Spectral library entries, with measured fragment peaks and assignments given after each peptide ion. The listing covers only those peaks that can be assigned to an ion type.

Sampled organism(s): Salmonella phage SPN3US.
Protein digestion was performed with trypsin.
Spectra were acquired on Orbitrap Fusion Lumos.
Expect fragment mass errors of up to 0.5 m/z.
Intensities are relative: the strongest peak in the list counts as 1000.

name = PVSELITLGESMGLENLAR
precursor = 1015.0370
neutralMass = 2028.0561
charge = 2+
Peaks
169.1 709 "a2"
175.2 335 "y1"
197.1 417 "b2"
266.2 144 "b3-H2O"
284.1 458 "b3"
385.1 153 "a4"
395.2 351 "b4-H2O"
413.2 1000 "b4"
473.2 283 "y4"
498.3 469 "a5"
508.3 185 "b5-H2O"
526.3 805 "b5"
611.3 170 "a6"
639.3 266 "b6"
722.3 251 "b7-H2O"
772.4 280 "y7"
990.4 332 "y9"
1119.5 219 "y10"
1176.4 986 "y11"
1177.5 144 "y11 iso1"
1289.4 333 "y12"
1390.5 458 "y13"
//
ID confidence: 99%

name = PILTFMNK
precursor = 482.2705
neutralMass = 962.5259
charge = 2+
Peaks
147.3 179 "y1"
183.3 1000 "a2"
211.3 402 "b2"
244.2 94 "y2-NH3"
261.3 230 "y2"
324.3 117 "b3"
392.2 170 "y3"
539.2 159 "y4"
640.3 252 "y5"
753.3 635 "y6"
866.4 221 "y7"
//
ID confidence: 99%